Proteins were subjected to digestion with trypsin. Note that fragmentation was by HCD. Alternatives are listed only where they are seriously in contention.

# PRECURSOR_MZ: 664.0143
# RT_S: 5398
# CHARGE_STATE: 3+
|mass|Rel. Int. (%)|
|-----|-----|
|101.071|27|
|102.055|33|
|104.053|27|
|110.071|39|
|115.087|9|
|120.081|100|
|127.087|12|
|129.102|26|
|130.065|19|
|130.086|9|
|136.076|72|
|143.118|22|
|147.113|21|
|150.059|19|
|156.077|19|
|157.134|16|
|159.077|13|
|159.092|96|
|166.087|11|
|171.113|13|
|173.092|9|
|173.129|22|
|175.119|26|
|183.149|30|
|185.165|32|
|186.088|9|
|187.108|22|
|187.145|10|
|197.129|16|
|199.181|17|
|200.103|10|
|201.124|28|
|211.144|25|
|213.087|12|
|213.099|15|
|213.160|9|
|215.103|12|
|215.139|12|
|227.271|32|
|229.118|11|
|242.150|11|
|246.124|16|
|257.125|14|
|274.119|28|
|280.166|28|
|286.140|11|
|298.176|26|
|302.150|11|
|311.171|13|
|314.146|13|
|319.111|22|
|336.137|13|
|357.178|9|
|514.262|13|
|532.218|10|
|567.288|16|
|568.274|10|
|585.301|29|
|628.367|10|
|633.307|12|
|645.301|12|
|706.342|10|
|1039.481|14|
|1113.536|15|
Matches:
  QGAVSAAPFGSASILPISWM: very likely
PTMs: none; Precursor mass error: +9.1 ppm; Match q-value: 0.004; Measured neutral mass: 1989.021 Da; Termini: one end was not made by the enzyme; Residues the ladder does not order: Q1-G2, V4-A6, P8-L15, P16-S18
What each peak is: 120.08 (imm(F)) | 159.09 (imm(W)) | 585.30 (b7) | 280.17 (internal-PIS-H2O) | 101.07 (a1) | 104.05 (imm(M)) | 298.18 (internal-PIS) | 150.06 (y1) | 567.29 (b7-H2O) | 1113.54 (b13-H2O) | 257.13 (b3) | 514.26 (b6) | 336.14 (y2) | 633.31 (y5) | 302.15 (internal-PFG) | 568.27 (b7-NH3) | 186.09 (b2)